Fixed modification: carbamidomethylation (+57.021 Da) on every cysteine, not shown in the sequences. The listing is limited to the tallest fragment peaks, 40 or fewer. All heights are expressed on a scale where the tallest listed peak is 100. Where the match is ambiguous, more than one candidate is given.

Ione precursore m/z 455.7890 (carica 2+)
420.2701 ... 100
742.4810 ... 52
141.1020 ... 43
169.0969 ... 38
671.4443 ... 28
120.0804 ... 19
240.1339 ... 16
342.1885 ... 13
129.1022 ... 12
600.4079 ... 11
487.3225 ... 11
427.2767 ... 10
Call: APAALLQVK, 99%
Modifications: none
Molecular formula: C42H75N11O11
Precursor mass error: -1.4 ppm
Explained intensity: 88%
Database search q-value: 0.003
Fragment assignments: y4 (487.3225), y5 (600.4079), y6 (671.4443), y7 (742.4810), y8^2+ (420.2701), b2 (169.0969), b3 (240.1339), y1-H2O (129.1022), a2 (141.1020)

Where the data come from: Experimental condition: material: biological traces on historical clothing; extract: SDS-PAGE single band, trypsin digest. Digest: trypsin. Note that the instrument was Orbitrap Astral.